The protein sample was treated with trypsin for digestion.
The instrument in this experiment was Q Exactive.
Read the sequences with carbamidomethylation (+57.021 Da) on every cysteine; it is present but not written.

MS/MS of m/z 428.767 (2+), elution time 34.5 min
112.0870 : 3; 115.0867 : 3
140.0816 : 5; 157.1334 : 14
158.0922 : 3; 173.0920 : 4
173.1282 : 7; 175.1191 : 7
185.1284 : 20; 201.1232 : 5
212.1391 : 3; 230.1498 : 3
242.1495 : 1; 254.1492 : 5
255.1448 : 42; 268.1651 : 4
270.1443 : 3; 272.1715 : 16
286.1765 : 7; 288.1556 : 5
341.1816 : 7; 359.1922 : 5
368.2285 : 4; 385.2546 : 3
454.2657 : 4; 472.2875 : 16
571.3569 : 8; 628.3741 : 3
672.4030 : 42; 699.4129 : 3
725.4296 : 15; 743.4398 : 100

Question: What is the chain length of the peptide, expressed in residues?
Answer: The peptide has 8 residues.

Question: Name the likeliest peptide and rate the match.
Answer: LATSPVLR - good; alternatively LATSVPLR - speculative

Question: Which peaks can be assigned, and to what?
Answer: imm. R-NH3 at 112.09; a2 at 157.13; y1-NH3 at 158.09; int AT at 173.09; y1 at 175.12; b2 at 185.13; b3-H2O at 268.17; b3 at 286.18; y5 at 571.36; y6 at 672.40; y7-H2O at 725.43; y7 at 743.44

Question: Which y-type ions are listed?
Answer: y1, y5, y6 and y7.

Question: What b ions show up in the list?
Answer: b2 and b3.